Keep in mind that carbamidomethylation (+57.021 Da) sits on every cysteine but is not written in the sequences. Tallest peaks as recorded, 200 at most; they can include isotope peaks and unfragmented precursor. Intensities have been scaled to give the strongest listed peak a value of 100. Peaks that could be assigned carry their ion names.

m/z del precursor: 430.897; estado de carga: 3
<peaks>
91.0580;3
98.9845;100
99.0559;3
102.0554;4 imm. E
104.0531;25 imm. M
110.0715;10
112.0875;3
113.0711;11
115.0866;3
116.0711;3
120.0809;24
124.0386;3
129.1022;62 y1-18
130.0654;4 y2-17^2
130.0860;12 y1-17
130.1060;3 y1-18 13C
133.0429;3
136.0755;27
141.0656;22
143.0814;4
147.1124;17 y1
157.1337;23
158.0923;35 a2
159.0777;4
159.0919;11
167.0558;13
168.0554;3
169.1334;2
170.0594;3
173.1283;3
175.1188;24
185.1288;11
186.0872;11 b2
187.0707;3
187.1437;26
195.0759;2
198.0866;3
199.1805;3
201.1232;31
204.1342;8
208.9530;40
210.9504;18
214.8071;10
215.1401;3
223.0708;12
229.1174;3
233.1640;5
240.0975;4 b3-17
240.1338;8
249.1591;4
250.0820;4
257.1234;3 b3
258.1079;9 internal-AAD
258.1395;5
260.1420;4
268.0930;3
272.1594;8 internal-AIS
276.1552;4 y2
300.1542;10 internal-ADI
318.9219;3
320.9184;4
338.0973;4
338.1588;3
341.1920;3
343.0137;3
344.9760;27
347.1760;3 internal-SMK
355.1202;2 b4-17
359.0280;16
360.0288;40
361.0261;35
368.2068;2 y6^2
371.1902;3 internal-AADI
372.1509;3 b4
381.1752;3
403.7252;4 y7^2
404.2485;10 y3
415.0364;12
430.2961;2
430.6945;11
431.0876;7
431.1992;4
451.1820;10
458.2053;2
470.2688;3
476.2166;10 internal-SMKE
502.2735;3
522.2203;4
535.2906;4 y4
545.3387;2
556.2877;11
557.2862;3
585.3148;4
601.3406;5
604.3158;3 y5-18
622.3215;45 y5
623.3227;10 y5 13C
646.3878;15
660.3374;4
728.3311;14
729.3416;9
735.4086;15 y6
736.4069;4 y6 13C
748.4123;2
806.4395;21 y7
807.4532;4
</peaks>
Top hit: NAADIAISMKEK
Conf.: 99%
Mods: none
Formula: C54H95N15O19S
Monoisotopic mass: 1289.6649 Da
Share of listed intensity explained: 31%
Cleavages seen: 10 of 11
Source protein: C3/C5 convertase (DPMN_149684, A0A9D4J5J2)
Location: 150-161
Protein's organism: Dreissena polymorpha
Residues whose order the peaks leave open: N1-A2

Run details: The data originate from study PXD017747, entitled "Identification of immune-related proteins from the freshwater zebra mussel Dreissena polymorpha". Sample: Dreissena polymorpha. The peptides result from digestion with trypsin. Analysis was carried out on Q Exactive HF.